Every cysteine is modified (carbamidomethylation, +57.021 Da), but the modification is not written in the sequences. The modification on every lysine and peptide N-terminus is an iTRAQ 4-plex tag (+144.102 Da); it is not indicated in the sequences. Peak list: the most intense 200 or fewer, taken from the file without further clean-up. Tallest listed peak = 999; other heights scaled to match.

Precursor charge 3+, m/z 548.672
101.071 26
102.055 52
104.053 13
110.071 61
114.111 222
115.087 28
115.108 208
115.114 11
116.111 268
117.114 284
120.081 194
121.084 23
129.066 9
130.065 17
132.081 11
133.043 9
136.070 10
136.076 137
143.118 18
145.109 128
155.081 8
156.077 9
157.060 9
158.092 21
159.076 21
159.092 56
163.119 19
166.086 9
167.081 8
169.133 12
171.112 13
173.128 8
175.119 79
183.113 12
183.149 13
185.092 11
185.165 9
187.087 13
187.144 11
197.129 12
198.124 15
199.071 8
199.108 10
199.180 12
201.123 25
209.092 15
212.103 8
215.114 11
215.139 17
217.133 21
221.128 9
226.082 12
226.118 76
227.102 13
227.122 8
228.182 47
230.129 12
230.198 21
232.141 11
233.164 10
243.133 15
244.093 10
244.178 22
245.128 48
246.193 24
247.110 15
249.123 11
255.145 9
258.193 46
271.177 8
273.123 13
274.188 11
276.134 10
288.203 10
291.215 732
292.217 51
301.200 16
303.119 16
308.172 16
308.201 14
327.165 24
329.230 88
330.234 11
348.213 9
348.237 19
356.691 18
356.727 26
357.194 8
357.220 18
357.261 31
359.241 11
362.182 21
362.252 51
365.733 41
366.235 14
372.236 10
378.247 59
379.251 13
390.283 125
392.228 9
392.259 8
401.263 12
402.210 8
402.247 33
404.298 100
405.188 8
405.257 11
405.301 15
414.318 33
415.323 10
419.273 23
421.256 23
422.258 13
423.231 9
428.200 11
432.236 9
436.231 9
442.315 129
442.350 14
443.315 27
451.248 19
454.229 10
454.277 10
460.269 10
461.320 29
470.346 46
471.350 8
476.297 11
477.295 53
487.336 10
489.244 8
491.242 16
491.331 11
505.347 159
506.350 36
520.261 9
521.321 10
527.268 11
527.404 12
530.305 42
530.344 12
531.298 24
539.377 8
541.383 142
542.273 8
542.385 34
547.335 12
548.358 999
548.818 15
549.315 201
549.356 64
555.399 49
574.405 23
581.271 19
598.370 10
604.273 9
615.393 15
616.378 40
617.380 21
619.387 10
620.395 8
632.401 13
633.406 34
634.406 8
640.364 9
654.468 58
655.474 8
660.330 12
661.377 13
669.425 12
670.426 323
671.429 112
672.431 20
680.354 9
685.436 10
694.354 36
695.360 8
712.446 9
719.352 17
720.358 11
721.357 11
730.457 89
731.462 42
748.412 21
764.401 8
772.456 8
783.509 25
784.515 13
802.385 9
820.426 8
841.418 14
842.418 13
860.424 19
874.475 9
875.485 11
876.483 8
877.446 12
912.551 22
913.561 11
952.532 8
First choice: VLIALLESNQQK
ID confidence: 90%
Formula: C68[13C]6H130N18[15N]2O21 | Theoretical neutral mass: 1642.9861 Da | Matched intensity: 32% | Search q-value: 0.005 | Source protein: Serine--tRNA ligase, mitochondrial (Sars2, Q9JJL8) | Location: 460-471 | Taxon: Mus musculus | Residues the ladder does not order: N9-Q10
Assignments: 291.215 is y1, 117.114 is reporter, 116.111 is reporter, 114.111 is reporter, 115.108 is reporter, 541.383 is b4, 145.109 is whole tag, 654.468 is b5, 102.055 is imm. E, 292.217 is y1 isotope, 470.346 is b3, 530.305 is y3-NH3, 542.385 is b4 isotope, 402.247 is y2-NH3, 357.261 is b2, 101.071 is imm. Q, 419.273 is y2, 244.178 is b1, 748.412 is y5, 860.424 is y6-NH3, 442.350 is a3, 661.377 is y4, 877.446 is y6, 401.263 is y2-H2O, 274.188 is y1-NH3, 115.114 is reporter, 655.474 is b5 isotope, 471.350 is b3 isotope

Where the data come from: Sample source (organism): Mus musculus. Sample details: material: sperm; itraq mix: Cmtm4 knockout and wild type. Digestion: trypsin. These spectra were measured on Q Exactive.